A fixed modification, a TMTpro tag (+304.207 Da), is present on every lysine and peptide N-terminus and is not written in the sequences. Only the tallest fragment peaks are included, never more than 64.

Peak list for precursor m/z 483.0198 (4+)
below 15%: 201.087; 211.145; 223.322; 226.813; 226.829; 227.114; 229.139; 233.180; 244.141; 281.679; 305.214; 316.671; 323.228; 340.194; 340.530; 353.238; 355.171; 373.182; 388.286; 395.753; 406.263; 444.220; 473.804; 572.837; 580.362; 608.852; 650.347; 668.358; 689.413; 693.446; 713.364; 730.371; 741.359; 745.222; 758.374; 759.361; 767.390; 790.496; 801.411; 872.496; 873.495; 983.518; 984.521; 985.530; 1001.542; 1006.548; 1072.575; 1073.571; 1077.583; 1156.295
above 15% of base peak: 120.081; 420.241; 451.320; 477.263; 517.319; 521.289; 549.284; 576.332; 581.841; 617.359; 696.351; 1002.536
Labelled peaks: {"y1": 451.320, "y2": 580.362, "y3": 693.446, "y4": 790.496, "y4^2+": 395.753, "y5^2+": 473.804, "y6^2+": 517.319, "y7^2+": 581.841, "y8^2+": 617.359, "b1": 420.241, "b2": 549.284, "b3": 696.351, "b4": 767.390, "y2-H2O^2+": 281.679, "y7-H2O^2+": 572.837, "y8-NH3^2+": 608.852, "a2": 521.289, "a3": 668.358, "internal AE": 201.087, "internal PL": 211.145, "internal SR": 244.141, "internal ESR-H2O": 355.171, "internal ESR": 373.182, "internal AESR": 444.220, "immonium F": 120.081, "intact tag": 305.214}
Suggested sequence: DEFAESRPLEK
P(correct): 99%
Could also be: none close
Mods: only the fixed ones | Precursor mass error: +0.0 ppm | Explained intensity: 74% | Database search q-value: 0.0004 | Neutral mass: 1928.050 Da | Order taken from the database: none

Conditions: Proteolysis was carried out with trypsin. The instrument used was Orbitrap Fusion Lumos.